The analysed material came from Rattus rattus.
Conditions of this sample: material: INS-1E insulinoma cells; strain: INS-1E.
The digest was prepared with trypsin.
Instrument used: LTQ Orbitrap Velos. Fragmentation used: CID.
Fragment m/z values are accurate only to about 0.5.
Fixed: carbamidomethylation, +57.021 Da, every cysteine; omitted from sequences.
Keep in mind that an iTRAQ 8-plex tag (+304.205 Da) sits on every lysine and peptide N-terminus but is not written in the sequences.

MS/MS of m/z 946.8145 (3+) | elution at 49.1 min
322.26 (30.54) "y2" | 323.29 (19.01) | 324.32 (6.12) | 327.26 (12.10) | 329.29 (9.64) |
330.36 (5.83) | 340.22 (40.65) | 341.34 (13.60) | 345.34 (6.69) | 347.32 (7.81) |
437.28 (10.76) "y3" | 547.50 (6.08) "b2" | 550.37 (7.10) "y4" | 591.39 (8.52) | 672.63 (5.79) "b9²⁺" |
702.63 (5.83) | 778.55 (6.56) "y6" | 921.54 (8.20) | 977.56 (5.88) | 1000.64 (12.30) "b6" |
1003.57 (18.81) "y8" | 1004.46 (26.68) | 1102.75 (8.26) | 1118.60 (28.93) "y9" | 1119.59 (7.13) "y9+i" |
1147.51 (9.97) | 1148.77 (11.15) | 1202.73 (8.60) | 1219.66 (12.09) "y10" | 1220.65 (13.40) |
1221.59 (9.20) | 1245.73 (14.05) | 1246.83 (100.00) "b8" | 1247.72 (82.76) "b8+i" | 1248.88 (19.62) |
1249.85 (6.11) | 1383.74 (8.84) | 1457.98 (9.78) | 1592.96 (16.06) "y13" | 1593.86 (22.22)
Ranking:
  IENPNQFVPLYTDPQEVLDM(+15.99)R (99%)
Monoisotopic mass: 2837.4212 Da
Mass error: +0.1 ppm
Bond coverage: 11 of 20
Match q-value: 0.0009
Neutral mass: 2837.422 Da